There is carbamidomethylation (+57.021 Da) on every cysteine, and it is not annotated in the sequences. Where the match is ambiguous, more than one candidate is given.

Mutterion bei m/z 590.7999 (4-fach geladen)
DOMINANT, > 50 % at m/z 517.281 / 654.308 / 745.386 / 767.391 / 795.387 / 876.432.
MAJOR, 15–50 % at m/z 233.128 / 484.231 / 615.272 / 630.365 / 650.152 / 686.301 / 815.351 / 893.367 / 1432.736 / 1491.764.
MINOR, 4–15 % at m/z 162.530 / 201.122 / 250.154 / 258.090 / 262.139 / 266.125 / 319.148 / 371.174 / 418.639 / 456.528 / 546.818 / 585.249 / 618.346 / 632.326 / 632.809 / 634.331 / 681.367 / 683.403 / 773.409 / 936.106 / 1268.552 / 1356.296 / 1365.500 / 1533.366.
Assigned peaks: {"262.139": "y2+", "618.346": "y5+", "681.367": "y11++", "1432.736": "y12+", "773.409": "y13++", "266.125": "b2+", "484.231": "b4+", "615.272": "b5+", "686.301": "b6+", "815.351": "b7+", "319.148": "b3-H2O+"}
Sequence: HQAFMAELASNKDWLDKIDK
Probability correct: 0.90
Modifications: none
Share of listed intensity explained: 23%
Bonds covered: 9 of 19
Neutral mass: 2359.170 Da

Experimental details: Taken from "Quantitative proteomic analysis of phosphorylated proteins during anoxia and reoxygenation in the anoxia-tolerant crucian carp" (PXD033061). The sample was prepared from Carassius carassius. Sample details: material: brain; extract: phosphopeptides (TiO2 enrichment). Protease used: trypsin. MS used: Q Exactive.